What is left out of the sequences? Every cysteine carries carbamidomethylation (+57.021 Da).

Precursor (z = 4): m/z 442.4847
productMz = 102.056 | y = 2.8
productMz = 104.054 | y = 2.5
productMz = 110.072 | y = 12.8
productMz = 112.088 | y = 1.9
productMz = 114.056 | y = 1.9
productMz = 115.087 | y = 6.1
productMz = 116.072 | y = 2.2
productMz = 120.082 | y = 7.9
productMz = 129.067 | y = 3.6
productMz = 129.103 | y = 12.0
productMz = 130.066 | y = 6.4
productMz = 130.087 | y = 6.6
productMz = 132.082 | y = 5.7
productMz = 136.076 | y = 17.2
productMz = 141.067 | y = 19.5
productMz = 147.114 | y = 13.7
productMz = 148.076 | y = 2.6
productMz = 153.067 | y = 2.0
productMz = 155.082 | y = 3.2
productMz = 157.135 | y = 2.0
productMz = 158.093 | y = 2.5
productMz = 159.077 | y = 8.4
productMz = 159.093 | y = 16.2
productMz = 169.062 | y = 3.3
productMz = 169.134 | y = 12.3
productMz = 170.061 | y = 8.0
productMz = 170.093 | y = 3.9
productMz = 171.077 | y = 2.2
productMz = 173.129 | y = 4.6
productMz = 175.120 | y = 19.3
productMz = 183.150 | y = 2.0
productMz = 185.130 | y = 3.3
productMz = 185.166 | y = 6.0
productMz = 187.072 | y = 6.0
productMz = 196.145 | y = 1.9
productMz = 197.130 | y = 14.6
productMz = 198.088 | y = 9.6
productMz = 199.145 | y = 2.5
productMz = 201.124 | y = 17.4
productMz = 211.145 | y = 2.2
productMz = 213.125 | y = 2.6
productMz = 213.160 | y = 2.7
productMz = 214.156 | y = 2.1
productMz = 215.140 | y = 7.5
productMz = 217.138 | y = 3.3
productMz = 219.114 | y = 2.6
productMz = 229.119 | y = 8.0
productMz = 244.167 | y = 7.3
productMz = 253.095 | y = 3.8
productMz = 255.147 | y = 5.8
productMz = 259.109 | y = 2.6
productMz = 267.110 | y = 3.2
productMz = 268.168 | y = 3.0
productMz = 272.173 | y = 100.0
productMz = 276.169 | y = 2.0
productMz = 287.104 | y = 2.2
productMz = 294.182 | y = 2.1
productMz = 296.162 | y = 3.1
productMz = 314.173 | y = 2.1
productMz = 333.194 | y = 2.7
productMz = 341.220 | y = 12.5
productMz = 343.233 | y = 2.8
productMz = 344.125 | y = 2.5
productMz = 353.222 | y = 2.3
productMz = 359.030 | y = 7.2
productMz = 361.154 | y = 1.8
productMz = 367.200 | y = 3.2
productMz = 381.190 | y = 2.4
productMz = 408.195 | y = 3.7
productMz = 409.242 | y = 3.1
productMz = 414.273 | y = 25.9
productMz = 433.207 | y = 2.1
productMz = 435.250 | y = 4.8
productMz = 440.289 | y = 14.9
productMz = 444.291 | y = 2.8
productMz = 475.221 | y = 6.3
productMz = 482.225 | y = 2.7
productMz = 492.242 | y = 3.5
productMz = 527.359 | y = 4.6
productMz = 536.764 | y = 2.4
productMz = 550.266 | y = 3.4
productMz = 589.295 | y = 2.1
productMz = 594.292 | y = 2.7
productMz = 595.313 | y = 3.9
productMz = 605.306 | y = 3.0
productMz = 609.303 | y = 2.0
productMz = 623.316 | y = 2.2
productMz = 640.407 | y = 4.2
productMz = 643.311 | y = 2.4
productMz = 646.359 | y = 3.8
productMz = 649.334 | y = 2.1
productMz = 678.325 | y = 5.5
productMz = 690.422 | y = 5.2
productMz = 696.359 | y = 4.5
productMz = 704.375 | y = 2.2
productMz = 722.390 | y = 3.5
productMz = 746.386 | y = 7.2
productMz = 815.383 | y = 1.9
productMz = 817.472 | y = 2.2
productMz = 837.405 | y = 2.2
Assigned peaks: 175.12 y1 | 272.17 y2 | 550.27 y4 | 649.33 y5 | 746.39 y6 | 187.07 b2 | 158.09 y1-NH3 | 255.15 y2-NH3 | 169.06 b2-H2O | 159.08 a2 | 381.19 internal HDK | 475.22 internal PVYD | 102.06 immonium E | 110.07 immonium H | 112.09 immonium R-NH3 | 136.08 immonium Y
Candidates:
* ADLVEHDKLPVYDPR (90%)
Formula: C79H123N21O25
Intensity explained: 32%
Backbone bonds with an ion: 6 of 14
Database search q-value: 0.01
Species: Candida albicans
Measured neutral mass: 1765.910 Da
Order not fixed by the main ion series: A1-D2, L3-L9, Y12-D13
Probable second peptide in the scan: WTIDGYK (2+), giving 147.11 y1 | 367.20 y3 | 482.23 y4 | 595.31 y5 | 696.36 y6

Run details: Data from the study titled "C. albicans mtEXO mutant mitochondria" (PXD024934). The sample is from Candida albicans. Sample details: material: isolated mitochondria; extract: FASP trypsin digest. Digestion was done with trypsin. MS/MS on LTQ Orbitrap Elite, fragmentation by HCD.